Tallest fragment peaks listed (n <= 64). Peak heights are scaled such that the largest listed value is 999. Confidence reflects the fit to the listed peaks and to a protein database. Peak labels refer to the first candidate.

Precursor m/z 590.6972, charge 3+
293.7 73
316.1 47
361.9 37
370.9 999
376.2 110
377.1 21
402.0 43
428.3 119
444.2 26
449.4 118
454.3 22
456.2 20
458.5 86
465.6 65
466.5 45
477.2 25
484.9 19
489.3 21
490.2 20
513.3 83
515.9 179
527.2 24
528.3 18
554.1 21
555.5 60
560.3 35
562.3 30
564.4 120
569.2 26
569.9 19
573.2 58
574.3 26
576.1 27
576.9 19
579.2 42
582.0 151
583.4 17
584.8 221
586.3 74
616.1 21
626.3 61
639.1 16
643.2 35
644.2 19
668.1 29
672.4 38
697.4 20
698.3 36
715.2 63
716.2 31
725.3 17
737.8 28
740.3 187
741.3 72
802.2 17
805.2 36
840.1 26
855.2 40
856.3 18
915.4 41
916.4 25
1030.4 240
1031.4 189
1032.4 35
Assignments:
y(1) 376.2
y(3) 586.3
y(4) 643.2
y(5) 740.3
y(5)++ 370.9
y(6) 855.2
y(6)++ 428.3
b(4) 616.1
b(5) 715.2
b(7) 915.4
b(7)++ 458.5
b(8) 1030.4
b(8)++ 515.9
b(9)++ 564.4
b(7)-H2O++ 449.4
precursor-H2O+++ 584.8
y(1) isotope 377.1
y(4) isotope 644.2
b(5) isotope 716.2
y(5) isotope 741.3
y(6) isotope 856.3
b(7) isotope 916.4
b(8) isotope 1031.4
Shortlist:
#1 (tmt)-ATLTVSLDPGPLK(tmt) (prob. 0.99)
PTMs: a TMT 6/10/11-plex tag on the N-terminus and a TMT 6/10/11-plex tag on K13
Formula: C75[13C]8H142N16[15N]2O23
Monoisotopic mass: 1769.0704 Da
Mass error: -0.4 ppm
Intensity explained: 67%
Backbone bonds with an ion: 7 of 12
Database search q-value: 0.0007
Order not shown by the fragments: A1-T4, S6-L7, P11-L12

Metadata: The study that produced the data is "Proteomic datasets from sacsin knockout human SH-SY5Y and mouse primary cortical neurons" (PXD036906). The sample comes from Mus musculus. Peptides were produced with trypsin as the protease. Precursors were fragmented using CID. Fragment masses are of low resolution, good to about 0.5 m/z.